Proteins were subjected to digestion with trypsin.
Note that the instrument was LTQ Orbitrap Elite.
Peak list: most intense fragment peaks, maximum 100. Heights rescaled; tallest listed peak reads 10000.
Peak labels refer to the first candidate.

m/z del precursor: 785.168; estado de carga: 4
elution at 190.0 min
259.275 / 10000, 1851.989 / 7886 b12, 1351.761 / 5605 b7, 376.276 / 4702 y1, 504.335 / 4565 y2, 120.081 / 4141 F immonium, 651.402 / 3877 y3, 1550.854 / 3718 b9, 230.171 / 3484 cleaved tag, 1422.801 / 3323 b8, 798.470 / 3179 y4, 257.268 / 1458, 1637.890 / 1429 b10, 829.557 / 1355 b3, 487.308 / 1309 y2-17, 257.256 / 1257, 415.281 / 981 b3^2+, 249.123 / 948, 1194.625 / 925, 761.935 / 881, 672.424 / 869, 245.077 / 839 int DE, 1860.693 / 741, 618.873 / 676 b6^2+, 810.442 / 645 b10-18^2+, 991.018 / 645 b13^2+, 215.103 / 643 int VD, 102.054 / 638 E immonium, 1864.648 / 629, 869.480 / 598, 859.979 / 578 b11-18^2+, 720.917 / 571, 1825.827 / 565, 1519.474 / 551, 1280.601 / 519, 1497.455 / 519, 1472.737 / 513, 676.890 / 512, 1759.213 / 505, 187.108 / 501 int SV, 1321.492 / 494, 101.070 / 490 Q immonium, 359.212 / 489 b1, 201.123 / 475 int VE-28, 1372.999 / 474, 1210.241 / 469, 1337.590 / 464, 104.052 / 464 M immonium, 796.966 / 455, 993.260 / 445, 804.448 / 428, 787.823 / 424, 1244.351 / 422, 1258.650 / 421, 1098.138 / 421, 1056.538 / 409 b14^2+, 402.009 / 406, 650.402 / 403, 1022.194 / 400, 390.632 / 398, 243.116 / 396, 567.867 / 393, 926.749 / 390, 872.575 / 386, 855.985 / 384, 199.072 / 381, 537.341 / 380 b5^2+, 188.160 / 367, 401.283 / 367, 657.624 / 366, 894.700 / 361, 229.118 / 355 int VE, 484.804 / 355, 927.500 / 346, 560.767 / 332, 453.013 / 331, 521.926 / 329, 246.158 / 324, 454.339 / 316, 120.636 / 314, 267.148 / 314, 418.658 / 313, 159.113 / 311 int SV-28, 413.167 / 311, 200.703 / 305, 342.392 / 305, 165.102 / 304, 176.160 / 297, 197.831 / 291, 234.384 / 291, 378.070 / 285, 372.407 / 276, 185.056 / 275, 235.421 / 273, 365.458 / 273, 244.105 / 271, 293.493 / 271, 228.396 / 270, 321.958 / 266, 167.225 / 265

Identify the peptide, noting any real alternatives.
{"[TMT6plex]-ELK[TMT6plex]PFYDAQSVDEMVEFFQK[TMT6plex]": "99%"}

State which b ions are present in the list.
b1, b3, b5, b6, b7, b8, b9, b10, b12, b13 and b14.

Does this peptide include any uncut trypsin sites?
No missed sites.

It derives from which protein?
Uncharacterized protein (MGAL_10B083541, A0A8B6H0J3), residues 692 to 711.

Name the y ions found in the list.
y1, y2, y3 and y4.